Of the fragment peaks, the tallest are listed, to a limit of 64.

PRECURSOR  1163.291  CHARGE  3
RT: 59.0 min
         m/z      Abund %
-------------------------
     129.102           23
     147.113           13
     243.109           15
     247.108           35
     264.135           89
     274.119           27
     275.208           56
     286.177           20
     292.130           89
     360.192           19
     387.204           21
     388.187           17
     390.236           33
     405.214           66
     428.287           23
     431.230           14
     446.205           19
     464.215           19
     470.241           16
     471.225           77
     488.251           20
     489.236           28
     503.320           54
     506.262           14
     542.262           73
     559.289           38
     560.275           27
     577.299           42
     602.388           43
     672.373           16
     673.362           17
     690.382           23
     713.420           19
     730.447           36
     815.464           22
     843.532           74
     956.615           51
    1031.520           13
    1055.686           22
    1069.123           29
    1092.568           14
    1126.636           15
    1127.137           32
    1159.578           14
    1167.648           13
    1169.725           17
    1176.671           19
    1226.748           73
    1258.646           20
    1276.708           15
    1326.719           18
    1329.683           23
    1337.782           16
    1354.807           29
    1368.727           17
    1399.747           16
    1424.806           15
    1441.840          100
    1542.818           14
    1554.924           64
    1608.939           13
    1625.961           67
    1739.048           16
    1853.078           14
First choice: QYITAIM(+15.99)NGEVN(+0.98)GVQNLALSQGNVILQVLDKK
Probability correct: 90%
Not ruled out: none in contention
Modifications: oxidation on M7 and deamidation on N12; Calculated monoisotopic mass: 3486.8392 Da; Share of listed intensity explained: 77%; Residues whose order the peaks leave open: Q1-Y2, M7-V11, G13-Q15
Explained peaks: 1441.840: y13, 292.130: b2, 264.135: a2, 843.532: y7, 1226.748: y11, 1625.961: y15, 405.214: b3, 1554.924: y14, 275.208: y2, 503.320: y4, 956.615: y8, 602.388: y5, 577.299: b5, 559.289: b5-H2O, 730.447: y6, 390.236: y3, 1127.137: y21^2 M+1, 1069.123: y20^2, 1354.807: y12, 489.236: b4-NH3, 560.275: b5-NH3, 274.119: b2-H2O, 129.102: y1-H2O, 690.382: b6, 1055.686: y9, 387.204: b3-H2O, 286.177: internal-ITA, 488.251: b4-H2O, 713.420: y6-NH3, 446.205: internal-AIM(+15.99)N, 1169.725: y10, 673.362: b6-NH3, 388.187: b3-NH3, 672.373: b6-H2O, 1337.782: y12-NH3, 1399.747: y26^2, 1739.048: y16, 1126.636: y21^2, 243.109: internal-QN, 1424.806: y13-NH3, 1853.078: y17, 506.262: b4, 1167.648: y22-NH3^2, 147.113: y1, 1608.939: y15-NH3

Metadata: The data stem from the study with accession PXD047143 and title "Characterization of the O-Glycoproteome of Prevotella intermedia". Material from Prevotella intermedia ATCC 25611 = DSM 20706 was analysed. Recorded for this sample: strain: ATCC 25611. The proteins were cleaved with trypsin. Spectra from Orbitrap Fusion Lumos.